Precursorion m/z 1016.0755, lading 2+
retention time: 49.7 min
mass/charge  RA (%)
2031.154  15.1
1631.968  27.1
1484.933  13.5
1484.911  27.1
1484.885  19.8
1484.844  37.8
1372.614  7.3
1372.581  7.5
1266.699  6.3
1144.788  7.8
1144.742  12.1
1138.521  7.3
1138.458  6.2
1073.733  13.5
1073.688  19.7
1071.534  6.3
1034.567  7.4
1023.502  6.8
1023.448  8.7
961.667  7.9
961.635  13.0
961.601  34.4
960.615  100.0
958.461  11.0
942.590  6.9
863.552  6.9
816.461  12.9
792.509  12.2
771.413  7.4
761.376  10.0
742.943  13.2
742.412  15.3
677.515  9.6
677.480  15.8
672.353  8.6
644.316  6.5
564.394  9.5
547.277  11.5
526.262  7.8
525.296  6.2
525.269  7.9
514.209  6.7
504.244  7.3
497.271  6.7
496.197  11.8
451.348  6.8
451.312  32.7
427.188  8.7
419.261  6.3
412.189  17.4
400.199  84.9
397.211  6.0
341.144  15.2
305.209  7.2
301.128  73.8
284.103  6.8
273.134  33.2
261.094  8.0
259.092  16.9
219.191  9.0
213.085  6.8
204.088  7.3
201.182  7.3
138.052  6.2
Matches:
* NWVFPDQALPADLIK(+304.21) (99%)
Modifications: an iTRAQ 8-plex tag on K15
Precursor mass error: +10.9 ppm
Cleavages seen: 12 of 14
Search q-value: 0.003
Order taken from the database: N1-W2, D6-Q7
Marked peaks:
960.615 → y6
400.199 → b3
301.128 → b2
1484.844 → y11
273.134 → a2
451.312 → y1
1073.688 → y7
677.480 → y3
341.144 → internal PDQ
742.943 → y11^2
816.461 → y12^2
792.509 → y4
1144.742 → y8
547.277 → b4
958.461 → b8
564.394 → y2
525.269 → internal PDQAL
942.590 → y6-18
863.552 → y5
284.103 → b2-17
644.316 → b5
1071.534 → b9
397.211 → internal LPAD

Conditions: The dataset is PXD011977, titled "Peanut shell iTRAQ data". Biological source: Arachis hypogaea. The protease used was trypsin. Instrument = TripleTOF 5600.